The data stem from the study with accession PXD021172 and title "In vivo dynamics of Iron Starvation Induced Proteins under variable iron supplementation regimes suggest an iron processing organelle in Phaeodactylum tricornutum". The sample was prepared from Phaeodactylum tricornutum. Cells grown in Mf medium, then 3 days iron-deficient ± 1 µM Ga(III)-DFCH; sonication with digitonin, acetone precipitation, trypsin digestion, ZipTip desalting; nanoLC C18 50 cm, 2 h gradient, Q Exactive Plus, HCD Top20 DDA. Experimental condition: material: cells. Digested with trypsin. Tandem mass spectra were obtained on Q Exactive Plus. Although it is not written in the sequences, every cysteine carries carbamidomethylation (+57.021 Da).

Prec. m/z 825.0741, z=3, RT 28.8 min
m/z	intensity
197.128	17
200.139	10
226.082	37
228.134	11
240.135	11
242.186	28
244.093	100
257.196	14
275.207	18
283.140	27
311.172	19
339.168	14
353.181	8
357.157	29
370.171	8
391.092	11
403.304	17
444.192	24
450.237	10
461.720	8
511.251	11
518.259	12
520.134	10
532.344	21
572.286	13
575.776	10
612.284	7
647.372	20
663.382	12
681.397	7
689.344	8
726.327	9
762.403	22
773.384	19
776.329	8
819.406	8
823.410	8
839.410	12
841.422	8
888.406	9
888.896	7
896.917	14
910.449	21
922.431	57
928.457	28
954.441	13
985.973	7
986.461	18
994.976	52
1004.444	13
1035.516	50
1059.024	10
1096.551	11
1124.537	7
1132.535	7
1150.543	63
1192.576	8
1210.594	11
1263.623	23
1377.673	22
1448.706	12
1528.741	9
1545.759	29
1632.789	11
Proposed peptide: ENLKPVCSPANLDLCDDEKKK
Confidence: 0.99
Modified residues: only the fixed ones | Calculated mass: 2472.1989 Da | Error: +0.7 ppm | Matched intensity: 89% | Backbone bonds with an ion: 17 of 20 | Protein: Thioredoxin domain-containing protein (PTTT1_LOCUS926, A0A8J9T430) | Residues: 76-96 | Species: Phaeodactylum tricornutum | Observed mass: 2472.200 Da
Fragment assignments:
197.128	17	internal-PV
200.139	10	internal-NL-28
226.082	37	b2-18
228.134	11	internal-NL
240.135	11	unassigned
242.186	28	internal-LK
244.093	100	b2
257.196	14	y2-18
275.207	18	y2
283.140	27	internal-PAN
311.172	19	unassigned
339.168	14	b3-18
353.181	8	unassigned
357.157	29	internal-PVC
370.171	8	internal-SPAN
391.092	11	internal-CDD
403.304	17	y3
444.192	24	internal-PVCS
450.237	10	unassigned
461.720	8	y7^2+
511.251	11	internal-PANLD
518.259	12	y8^2+
520.134	10	internal-CDDE
532.344	21	y4
572.286	13	unassigned
575.776	10	y9^2+
612.284	7	internal-PVCSPA
647.372	20	y5
663.382	12	b6-18
681.397	7	b6
689.344	8	y11^2+
726.327	9	unassigned
762.403	22	y6
773.384	19	y13^2+
776.329	8	unassigned
819.406	8	parent-17^3+
823.410	8	b7-18
839.410	12	unassigned
841.422	8	b7
888.406	9	y15-17^2+
888.896	7	unassigned
896.917	14	y15^2+
910.449	21	b8-18
922.431	57	y7
928.457	28	b8
954.441	13	unassigned
985.973	7	y17-18^2+
986.461	18	y17-17^2+
994.976	52	y17^2+
1004.444	13	unassigned
1035.516	50	y8
1059.024	10	y18^2+
1096.551	11	b10
1124.537	7	unassigned
1132.535	7	y9-18
1150.543	63	y9
1192.576	8	b11-18
1210.594	11	b11
1263.623	23	y10
1377.673	22	y11
1448.706	12	y12
1528.741	9	y13-17
1545.759	29	y13
1632.789	11	y14